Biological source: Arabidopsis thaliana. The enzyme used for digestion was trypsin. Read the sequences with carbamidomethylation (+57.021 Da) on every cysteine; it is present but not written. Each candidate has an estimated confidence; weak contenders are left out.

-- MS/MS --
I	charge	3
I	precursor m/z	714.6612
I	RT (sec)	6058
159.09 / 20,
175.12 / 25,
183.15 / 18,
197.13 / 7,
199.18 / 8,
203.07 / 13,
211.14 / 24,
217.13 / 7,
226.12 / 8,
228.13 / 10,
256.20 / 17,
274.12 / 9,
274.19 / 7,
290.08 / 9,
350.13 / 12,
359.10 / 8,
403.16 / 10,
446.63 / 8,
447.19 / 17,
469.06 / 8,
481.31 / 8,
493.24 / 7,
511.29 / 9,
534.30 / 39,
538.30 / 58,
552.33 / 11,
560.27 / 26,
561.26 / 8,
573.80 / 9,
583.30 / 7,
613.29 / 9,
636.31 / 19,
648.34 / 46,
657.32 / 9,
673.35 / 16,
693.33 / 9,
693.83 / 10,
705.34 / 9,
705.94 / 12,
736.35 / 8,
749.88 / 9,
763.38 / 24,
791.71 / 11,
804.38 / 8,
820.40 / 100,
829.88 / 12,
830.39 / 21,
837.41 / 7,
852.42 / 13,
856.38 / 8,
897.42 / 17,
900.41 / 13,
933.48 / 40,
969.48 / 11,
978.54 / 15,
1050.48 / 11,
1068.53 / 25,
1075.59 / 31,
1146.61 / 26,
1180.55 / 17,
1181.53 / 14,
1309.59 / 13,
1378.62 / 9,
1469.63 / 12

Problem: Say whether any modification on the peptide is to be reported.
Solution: No, none to report.

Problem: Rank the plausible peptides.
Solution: SDFPIICESCLGDNPYVR
Conf.: 99%
Alternatives: none

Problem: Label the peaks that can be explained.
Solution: y1 = 175.12 | b2 = 203.07 | y2 = 274.19 | b3 = 350.13 | internal ICE = 403.16 | b4 = 447.19 | y4 = 534.30 | b5 = 560.27 | y5 = 648.34 | b6 = 673.35 | y6 = 763.38 | y7 = 820.40 | y8 = 933.48 | y10 = 1180.55 | y11 = 1309.59 | y12 = 1469.63

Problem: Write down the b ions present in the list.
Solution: b2, b3, b4, b5 and b6.

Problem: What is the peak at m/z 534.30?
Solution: The peak at m/z 534.30 belongs to y4, i.e. the last 4 residues (PYVR), charge 1+.